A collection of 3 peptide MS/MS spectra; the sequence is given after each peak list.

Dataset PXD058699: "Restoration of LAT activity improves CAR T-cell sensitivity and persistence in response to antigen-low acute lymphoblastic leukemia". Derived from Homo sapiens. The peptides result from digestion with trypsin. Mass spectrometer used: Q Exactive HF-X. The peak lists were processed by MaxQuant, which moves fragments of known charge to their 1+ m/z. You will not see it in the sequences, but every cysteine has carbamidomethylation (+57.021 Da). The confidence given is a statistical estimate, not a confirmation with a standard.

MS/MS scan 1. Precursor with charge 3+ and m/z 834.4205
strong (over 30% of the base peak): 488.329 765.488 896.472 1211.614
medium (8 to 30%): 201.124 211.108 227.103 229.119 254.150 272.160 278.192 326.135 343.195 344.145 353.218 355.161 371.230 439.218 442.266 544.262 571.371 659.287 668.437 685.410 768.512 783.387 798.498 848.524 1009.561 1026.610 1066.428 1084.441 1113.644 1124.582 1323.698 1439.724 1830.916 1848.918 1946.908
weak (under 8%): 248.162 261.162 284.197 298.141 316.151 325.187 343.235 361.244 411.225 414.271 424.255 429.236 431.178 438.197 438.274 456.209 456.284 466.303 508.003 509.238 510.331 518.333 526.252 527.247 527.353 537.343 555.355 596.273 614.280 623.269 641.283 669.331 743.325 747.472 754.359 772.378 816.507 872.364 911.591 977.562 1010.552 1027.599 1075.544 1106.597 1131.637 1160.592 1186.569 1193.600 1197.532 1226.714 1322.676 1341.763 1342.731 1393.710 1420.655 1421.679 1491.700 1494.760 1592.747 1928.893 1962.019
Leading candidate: ASLVALPEQTASEEET[+79.9663]PPPLLTK, probability 0.99
Modified residues: phosphorylation on T16; Share of listed intensity explained: 37%; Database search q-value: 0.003; Neutral mass: 2500.240 Da
Annotated peaks: 248.162 y_2; 254.150 b_3-H2O; 272.160 b_3; 284.197 int(LVA); 343.235 y_3-H2O; 353.218 b_4-H2O; 355.161 int(PEQ); 361.244 y_3; 371.230 b_4; 411.225 int(ALPE); 414.271 a_5; 424.255 b_5-H2O; 442.266 b_5; 456.209 int(PEQT); 518.333 int(PPPLL); 527.247 int(PEQTA); 527.353 a_6; 537.343 b_6-H2O; 555.355 b_6; 614.280 int(PEQTAS); 668.437 y_6; 747.472 y_7-H2O; 765.488 y_7; 848.524 y_8-H3PO4; 977.562 y_9-H3PO4; 1010.552 b_10; 1075.544 y_9; 1106.597 y_10-H3PO4; 1186.569 y_10-H2O; 1322.676 y_12-H3PO4; 1393.710 y_13-H3PO4; 1420.655 y_12; 1491.700 y_13; 1494.760 y_14-H3PO4; 1592.747 y_14; 1848.918 y_17-H3PO4; 1928.893 y_17-H2O; 1946.908 y_17; 1962.019 y_18-H3PO4

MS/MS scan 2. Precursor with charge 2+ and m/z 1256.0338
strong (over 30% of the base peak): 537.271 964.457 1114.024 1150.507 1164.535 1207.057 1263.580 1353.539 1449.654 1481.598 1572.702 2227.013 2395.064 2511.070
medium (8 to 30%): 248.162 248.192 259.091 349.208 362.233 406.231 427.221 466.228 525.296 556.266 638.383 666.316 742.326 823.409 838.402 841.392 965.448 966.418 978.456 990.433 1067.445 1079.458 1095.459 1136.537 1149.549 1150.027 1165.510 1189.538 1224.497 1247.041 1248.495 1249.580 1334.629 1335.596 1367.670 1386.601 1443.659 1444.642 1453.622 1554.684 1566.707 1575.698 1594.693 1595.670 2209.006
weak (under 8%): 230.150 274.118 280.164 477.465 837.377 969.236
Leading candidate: DAPSLEEVEGHVADGS[+79.9663]ATEMGTTK, probability 0.95
Modified residues: phosphorylation on S16; Share of listed intensity explained: 56%; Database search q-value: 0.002; Neutral mass: 2510.053 Da
Annotated peaks: 230.150 y_2-H2O; 248.162 y_2; 259.091 int(EE); 349.208 y_3; 406.231 y_4; 427.221 int(PSLE); 466.228 b_5-H2O; 537.271 y_5; 556.266 int(PSLEE); 666.316 y_6; 742.326 b_7; 838.402 y_8; 841.392 b_8; 1114.024 y_22-H3PO4^2; 1149.549 y_23-H3PO4^2; 1150.507 y_12-H3PO4; 1164.535 b_11; 1207.057 prec-H3PO4^2; 1247.041 prec-H2O^2; 1248.495 y_12; 1249.580 y_13-H3PO4; 1263.580 b_12; 1334.629 b_13; 1443.659 y_15-H3PO4; 1449.654 b_14; 1572.702 y_16-H3PO4; 1575.698 b_16-H3PO4; 2227.013 y_22-H3PO4; 2511.070 prec

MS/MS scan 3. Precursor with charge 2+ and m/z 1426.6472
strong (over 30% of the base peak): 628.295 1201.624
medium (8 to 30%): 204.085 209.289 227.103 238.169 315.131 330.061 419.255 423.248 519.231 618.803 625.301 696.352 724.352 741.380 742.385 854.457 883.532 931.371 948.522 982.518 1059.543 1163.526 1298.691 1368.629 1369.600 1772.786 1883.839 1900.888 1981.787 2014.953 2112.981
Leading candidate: AIEQADLLQEEDES[+79.9663]PRSVLEEMGLA, probability 0.90
Modified residues: phosphorylation on S14; Share of listed intensity explained: 45%; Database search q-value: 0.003; Neutral mass: 2851.280 Da
Annotated peaks: 315.131 int(QAD); 628.295 b_6; 724.352 b_7-NH3; 741.380 b_7; 854.457 b_8; 982.518 b_9; 1201.624 y_11; 1368.629 y_12; 1772.786 y_16-H3PO4; 1900.888 y_17-H3PO4; 1981.787 y_17-NH3